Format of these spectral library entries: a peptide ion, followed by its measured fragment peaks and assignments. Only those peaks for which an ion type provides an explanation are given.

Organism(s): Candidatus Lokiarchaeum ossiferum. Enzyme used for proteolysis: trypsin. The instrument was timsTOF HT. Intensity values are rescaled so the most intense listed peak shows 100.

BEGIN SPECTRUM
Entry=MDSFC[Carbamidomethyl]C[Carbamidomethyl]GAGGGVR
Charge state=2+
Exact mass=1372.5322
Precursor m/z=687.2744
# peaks
316.093,11 = b_3-18
332.123,3 = internal DSF-18
334.106,19 = b_3
350.134,4 = internal DSF
388.228,5 = y_4
395.136,7 = internal SFC[Carbamidomethyl]
445.254,21 = y_5
447.187,10 = y_9^2
453.179,8 = a_4
463.165,16 = b_4-18
481.171,9 = b_4
510.163,3 = internal DSFC[Carbamidomethyl]
516.284,8 = y_6
520.723,18 = y_10^2
564.236,17 = y_11^2
573.305,100 = y_7
613.210,6 = a_5
623.191,4 = b_5-18
641.201,4 = b_5
678.268,26 = parent-18^2
733.339,74 = y_8
783.226,4 = b_6-18
876.347,3 = y_9-17
893.370,83 = y_9
911.290,3 = b_8-18
1040.443,30 = y_10
1127.475,23 = y_11
1242.496,10 = y_12
END SPECTRUM
ID confidence: 99%